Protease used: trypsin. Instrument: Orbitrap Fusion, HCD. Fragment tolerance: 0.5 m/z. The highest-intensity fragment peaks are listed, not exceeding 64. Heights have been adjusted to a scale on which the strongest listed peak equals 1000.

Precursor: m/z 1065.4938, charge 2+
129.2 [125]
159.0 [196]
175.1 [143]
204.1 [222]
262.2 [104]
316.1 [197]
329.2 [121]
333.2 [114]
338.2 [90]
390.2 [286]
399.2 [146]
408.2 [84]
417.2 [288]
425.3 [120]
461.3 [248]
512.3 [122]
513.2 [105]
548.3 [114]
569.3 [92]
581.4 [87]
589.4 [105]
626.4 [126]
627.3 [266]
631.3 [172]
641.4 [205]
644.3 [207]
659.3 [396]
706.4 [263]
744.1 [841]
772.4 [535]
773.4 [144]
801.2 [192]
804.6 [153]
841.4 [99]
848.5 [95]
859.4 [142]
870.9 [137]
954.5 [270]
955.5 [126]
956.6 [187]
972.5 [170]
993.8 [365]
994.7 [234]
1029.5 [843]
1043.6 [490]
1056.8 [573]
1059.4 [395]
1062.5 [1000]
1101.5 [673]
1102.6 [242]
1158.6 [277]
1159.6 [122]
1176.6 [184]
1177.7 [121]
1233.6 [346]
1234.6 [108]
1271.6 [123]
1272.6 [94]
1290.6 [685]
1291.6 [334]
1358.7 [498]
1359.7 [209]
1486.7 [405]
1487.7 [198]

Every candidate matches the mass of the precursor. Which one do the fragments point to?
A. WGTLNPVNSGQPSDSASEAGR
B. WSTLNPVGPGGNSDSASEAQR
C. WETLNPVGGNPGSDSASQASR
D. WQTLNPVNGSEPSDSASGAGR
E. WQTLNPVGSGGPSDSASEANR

WETLNPVGGNPGSDSASQASR, listed as C.

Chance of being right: 99%
Annotation: 175.1 (y(1)+), 262.2 (y(2)+), 316.1 (b(2)+), 333.2 (y(3)+), 399.2 (b(3)-H2O+), 417.2 (b(3)+), 461.3 (y(4)+), 512.3 (b(4)-H2O+), 548.3 (y(5)+), 626.4 (b(5)-H2O+), 627.3 (b(5)-NH3+), 644.3 (b(5)+), 706.4 (y(7)+), 744.1 (y(16)++), 801.2 (y(17)++), 954.5 (b(9)+), 955.5 (b(9)+ iso1), 972.5 (y(20)++), 1056.8 (parent-H2O++), 1062.5 (y(11)+), 1158.6 (y(12)-H2O+), 1159.6 (y(12)-H2O+ iso1), 1176.6 (y(12)+), 1177.7 (y(12)+ iso1), 1233.6 (y(13)+), 1234.6 (y(13)+ iso1), 1290.6 (y(14)+), 1291.6 (y(14)+ iso1), 1486.7 (y(16)+), 1487.7 (y(16)+ iso1)